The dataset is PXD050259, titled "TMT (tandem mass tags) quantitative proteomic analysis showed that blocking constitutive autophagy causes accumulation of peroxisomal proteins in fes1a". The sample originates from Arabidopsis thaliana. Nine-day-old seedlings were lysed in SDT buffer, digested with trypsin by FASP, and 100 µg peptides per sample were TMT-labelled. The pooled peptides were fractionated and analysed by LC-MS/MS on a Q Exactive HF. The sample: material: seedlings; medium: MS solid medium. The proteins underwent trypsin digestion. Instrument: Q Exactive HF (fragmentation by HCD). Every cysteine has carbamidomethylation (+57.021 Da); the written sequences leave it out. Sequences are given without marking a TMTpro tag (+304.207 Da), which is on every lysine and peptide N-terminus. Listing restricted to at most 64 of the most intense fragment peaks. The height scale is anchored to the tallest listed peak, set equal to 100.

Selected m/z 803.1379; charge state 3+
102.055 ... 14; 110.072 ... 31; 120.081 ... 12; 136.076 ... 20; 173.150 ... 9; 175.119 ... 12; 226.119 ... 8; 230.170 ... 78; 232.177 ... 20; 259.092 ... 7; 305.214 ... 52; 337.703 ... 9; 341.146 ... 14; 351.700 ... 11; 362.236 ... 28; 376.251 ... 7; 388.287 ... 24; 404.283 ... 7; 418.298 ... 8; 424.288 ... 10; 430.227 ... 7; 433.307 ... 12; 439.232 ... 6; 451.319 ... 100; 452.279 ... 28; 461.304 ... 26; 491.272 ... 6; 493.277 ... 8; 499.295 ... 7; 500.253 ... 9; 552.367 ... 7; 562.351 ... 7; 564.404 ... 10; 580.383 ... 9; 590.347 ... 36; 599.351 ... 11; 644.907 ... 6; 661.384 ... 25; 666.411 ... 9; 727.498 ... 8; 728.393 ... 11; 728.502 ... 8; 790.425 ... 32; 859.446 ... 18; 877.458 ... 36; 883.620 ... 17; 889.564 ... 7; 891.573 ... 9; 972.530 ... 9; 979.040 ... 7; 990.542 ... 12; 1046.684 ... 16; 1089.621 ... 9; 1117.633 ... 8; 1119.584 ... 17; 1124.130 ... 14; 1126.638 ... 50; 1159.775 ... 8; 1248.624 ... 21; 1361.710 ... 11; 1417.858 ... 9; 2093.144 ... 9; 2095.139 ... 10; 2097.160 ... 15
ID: GVEAESIEELYKK (confident)
Monoisotopic mass: 2406.3828 Da | Precursor mass error: +3.8 ppm | Explained intensity: 51% | Bonds covered: 12 of 12 | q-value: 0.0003
Fragment ions:
y(1) 451.319
tag ion 305.214
b(6) 877.458
b(3) 590.347
b(5) 790.425
b(1) 362.236
b(2) 461.304
b(4) 661.384
b(9) 1248.624
immonium Y 136.076
b(6)-H2O 859.446
b(8) 1119.584
y(2) 883.620
y(3) 1046.684
immonium E 102.055
b(7) 990.542
a(2) 433.307
b(10) 1361.710
y(4)^2 580.383
b(7)-H2O 972.530
y(6) 1417.858
y(4) 1159.775
b(12)^2 979.040
a(3) 562.351
internal-EE 259.092
y(5)^2 644.907